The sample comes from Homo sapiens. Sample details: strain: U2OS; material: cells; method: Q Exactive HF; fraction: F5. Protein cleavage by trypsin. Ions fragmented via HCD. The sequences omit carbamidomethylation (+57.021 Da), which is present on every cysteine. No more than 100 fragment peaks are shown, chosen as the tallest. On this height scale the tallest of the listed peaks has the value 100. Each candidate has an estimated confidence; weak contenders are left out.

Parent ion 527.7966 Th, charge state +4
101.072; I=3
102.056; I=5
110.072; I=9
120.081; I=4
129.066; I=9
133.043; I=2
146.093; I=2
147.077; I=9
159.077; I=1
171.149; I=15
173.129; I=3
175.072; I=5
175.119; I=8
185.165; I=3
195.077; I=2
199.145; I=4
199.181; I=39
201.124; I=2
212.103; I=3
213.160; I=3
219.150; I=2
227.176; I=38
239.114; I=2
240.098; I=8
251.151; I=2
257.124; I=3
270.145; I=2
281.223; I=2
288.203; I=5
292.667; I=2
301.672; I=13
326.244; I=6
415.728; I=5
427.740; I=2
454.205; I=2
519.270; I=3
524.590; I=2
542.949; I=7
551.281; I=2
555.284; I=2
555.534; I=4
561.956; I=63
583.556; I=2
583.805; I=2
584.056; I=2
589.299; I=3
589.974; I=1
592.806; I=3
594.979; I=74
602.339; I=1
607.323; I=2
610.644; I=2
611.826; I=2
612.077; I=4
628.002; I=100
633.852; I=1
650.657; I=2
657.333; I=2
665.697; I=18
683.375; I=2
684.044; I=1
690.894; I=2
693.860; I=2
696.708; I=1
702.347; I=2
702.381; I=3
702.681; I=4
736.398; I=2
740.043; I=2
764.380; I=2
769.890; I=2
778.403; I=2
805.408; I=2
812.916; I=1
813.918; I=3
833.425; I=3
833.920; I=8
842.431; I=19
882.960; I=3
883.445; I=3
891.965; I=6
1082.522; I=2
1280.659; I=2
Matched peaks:
| m/z | ion |
|---|---|
| 175.119 | y1 +R |
| 602.339 | y5 |
| 301.672 | y5²⁺ |
| 415.728 | y7²⁺ +ID |
| 592.806 | y10²⁺ +PQE |
| 778.403 | y13²⁺ +TNR |
| 519.270 | y13³⁺ |
| 813.918 | y14²⁺ +A |
| 542.949 | y14³⁺ |
| 842.431 | y15²⁺ +G |
| 561.956 | y15³⁺ |
| 891.965 | y16²⁺ +V |
| 594.979 | y16³⁺ |
| 628.002 | y17³⁺ +V |
| 665.697 | y18³⁺ +L |
| 227.176 | b2 +IL |
| 326.244 | b3 +V |
| 292.667 | y5-H2O²⁺ |
| 583.805 | y10-H2O²⁺ |
| 769.890 | y13-NH3²⁺ |
| 805.408 | y14-NH3²⁺ |
| 833.425 | y15-H2O²⁺ |
| 833.920 | y15-NH3²⁺ |
| 882.960 | y16-H2O²⁺ |
| 883.445 | y16-NH3²⁺ |
| 199.181 | a2 |
| 129.066 | int. GA |
| 171.149 | int. VV-CO |
| 185.165 | int. LV-CO |
| 199.145 | int. VV |
| 213.160 | int. LV |
| 101.072 | imm. Q |
| 102.056 | imm. E |
First choice: ILVVGATNRPQEIDEAARR
Chance of being right: 0.99
Mods: none; Molecular formula: C89H154N30O29; Error: +3.6 ppm; Cleavages seen: 10 of 18; Source protein: Fidgetin-like protein 1 (FIGNL1, Q6PIW4); Observed mass: 2107.157 Da